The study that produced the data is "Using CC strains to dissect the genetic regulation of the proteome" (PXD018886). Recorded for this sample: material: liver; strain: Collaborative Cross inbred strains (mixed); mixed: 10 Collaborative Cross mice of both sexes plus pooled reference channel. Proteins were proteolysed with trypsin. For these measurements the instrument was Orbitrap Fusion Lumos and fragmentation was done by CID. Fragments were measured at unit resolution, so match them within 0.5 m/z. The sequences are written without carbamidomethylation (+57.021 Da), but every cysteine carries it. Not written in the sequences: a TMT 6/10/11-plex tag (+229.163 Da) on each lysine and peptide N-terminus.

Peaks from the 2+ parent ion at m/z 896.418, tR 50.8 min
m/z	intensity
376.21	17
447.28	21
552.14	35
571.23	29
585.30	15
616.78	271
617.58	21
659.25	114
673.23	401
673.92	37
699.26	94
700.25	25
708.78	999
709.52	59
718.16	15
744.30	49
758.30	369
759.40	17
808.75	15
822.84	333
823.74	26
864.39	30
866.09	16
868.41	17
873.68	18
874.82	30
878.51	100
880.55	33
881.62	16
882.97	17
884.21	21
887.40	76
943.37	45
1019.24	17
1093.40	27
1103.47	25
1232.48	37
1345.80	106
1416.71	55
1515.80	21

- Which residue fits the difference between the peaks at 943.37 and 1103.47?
  Measured gap 160.10 versus residue mass 160.03: a match to cysteine (C) with carbamidomethylation.

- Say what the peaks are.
  y3 376.21; y4 447.28; y9 1093.40; b3 585.30; b4 699.26; b6 943.37; b7 1103.47; b8 1232.48; b8^2 616.78; b9 1345.80; b9^2 673.23; b10 1416.71; b10^2 708.78; b11 1515.80; b11^2 758.30; b12^2 822.84; parent-H2O^2 887.40; b4 M+1 700.25

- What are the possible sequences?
  HSMNPFCEIAVEE - 99%

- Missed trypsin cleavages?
  There are none.

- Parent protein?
  Electron transfer flavoprotein subunit beta (Etfb, Q9DCW4), residues 36 to 48 (not unique: other genes encoding it, 1).

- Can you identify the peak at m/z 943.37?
  Assignment for m/z 943.37: b6, i.e. the first 6 residues (HSMNPF), charge 1+.

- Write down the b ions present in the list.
  b3, b4, b6, b7, b8, b9, b10, b11 and b12.